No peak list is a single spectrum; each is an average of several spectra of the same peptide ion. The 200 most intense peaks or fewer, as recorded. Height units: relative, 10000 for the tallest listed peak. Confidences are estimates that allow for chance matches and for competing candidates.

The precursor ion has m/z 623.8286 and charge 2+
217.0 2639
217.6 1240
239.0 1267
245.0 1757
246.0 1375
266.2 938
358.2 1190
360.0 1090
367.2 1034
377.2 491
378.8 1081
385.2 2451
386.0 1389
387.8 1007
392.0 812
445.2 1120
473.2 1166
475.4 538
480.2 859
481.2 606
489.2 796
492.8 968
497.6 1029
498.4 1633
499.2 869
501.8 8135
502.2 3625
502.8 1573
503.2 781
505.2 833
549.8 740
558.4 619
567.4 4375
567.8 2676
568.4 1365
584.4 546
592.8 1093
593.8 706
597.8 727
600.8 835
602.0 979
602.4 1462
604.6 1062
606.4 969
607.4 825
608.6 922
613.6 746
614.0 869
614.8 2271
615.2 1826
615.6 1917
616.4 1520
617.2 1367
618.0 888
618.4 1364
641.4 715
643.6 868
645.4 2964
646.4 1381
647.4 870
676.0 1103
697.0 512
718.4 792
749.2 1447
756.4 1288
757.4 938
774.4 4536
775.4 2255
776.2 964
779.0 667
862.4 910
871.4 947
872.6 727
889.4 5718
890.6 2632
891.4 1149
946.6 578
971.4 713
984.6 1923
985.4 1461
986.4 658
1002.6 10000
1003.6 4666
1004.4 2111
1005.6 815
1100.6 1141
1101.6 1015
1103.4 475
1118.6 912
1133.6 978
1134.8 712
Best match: IMLDEFITHK, 99%
Modifications: none; Calculated mass: 1245.6427 Da; Order not fixed by the main ion series: T8-H9
Peak annotations:
a2 217.0
b2 245.0
y2-H2O 266.2
b3 358.2
y3-H2O 367.2
y3 385.2
y6++ 387.8
a4 or y7++ 445.2
b4 473.2
y4 498.4
y8++ 501.8
y9-H2O++ 558.4
y9++ 567.4
b5-H2O 584.4
b5 602.4
parent-H2O++ 614.8
y5 645.4
y5 13C 646.4
b6 749.2
y6-H2O 756.4
y6 774.4
y6 13C 775.4
b7 862.4
y7 889.4
y7 13C 890.6
y8 1002.6
y8 13C 1003.6
b9 1100.6
y9 1133.6

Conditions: Sample species: Danio rerio. Ions fragmented via CID. The fragment scans are low resolution (about ±0.5 m/z).